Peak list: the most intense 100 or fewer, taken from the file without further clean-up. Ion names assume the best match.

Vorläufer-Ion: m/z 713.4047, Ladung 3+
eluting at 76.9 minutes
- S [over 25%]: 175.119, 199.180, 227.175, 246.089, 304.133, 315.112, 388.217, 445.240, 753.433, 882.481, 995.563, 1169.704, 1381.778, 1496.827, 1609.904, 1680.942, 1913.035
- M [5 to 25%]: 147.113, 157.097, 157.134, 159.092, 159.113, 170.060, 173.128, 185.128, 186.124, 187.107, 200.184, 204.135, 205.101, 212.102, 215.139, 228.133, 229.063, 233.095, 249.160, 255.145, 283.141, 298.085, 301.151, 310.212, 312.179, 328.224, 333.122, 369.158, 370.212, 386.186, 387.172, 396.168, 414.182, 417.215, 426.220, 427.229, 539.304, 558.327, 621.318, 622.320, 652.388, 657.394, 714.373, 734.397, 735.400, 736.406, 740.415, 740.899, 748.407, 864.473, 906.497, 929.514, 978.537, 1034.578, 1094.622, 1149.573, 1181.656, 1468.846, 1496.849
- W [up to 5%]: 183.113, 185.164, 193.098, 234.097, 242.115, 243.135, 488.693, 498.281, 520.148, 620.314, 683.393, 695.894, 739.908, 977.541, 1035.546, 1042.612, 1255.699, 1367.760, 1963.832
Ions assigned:
- y(1) +K, 147.11
- y(2) +G, 204.14
- y(4) +PS, 388.22
- y(5) +G, 445.24
- y(6) +I, 558.33
- y(7) +V, 657.39
- y(11), 1169.70
- y(13) +PD, 1381.78
- y(14) 2+ +N, 748.41
- b(2) +IL, 227.18
- b(3) +T, 328.22
- y(2)-H2O, 186.12
- y(2)-NH3, 187.11
- y(4)-H2O, 370.21
- y(5)-H2O, 427.23
- y(14)-NH3 2+, 739.91
- b(3)-H2O, 310.21
- a(2), 199.18
- int. GPS, 242.12
- int. TMA, 304.13
- int. LTMA, 417.22
- a(2) M+1, 200.18
- y(14)-NH3 2+ M+1, 740.42
Rank 1: ILTMAINPDKIRDVIGPSGK (very strong)
Chemical formula: C94H164N26O28S
Theoretical neutral mass: 2137.1929 Da
Error: -0.3 ppm
Bonds covered: 11 of 19
Source protein: Polyribonucleotide nucleotidyltransferase (pnp, A0A0B6AVR9)
Organism: Priestia megaterium
Order not fixed by the main ion series: M4-I6, P8-D9, K10-D13, P17-S18

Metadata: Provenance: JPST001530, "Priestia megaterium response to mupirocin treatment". Species of origin: Priestia megaterium NBRC 15308 = ATCC 14581. Cleavage enzyme: trypsin. The data come from Q Exactive.